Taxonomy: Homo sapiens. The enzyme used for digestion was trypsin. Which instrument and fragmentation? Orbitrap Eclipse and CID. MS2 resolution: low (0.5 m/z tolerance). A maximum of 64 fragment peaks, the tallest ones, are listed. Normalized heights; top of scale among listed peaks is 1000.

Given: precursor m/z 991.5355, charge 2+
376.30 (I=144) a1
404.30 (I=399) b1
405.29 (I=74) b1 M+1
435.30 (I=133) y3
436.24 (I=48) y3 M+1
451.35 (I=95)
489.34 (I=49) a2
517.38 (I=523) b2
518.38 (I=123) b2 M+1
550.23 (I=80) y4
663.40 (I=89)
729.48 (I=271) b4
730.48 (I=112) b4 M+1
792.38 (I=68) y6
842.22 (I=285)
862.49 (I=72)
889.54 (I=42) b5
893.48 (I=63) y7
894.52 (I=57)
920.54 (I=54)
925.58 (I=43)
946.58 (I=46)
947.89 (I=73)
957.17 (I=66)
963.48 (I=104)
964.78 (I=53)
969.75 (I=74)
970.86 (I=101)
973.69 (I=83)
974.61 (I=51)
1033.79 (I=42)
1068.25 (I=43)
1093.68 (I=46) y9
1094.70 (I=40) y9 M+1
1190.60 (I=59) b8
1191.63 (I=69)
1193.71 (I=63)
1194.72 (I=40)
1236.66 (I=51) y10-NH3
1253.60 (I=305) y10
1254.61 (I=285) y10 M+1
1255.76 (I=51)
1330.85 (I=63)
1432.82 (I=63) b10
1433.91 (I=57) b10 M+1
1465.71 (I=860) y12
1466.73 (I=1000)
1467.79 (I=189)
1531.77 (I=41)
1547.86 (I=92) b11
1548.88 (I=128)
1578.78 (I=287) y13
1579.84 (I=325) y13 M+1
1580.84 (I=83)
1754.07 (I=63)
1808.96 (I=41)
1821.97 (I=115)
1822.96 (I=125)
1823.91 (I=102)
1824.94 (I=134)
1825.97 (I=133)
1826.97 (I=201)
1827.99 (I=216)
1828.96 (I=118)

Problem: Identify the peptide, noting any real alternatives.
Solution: [TMTpro]-VIPDC[Carbamidomethyl]SLTLEDFLR, probability 99%

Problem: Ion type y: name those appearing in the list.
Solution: y3, y4, y6, y7, y9, y10, y12 and y13.

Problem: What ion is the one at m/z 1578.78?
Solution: m/z 1578.78 represents y13, namely the last 13 residues (IPDCSLTLEDFLR), charge 1+.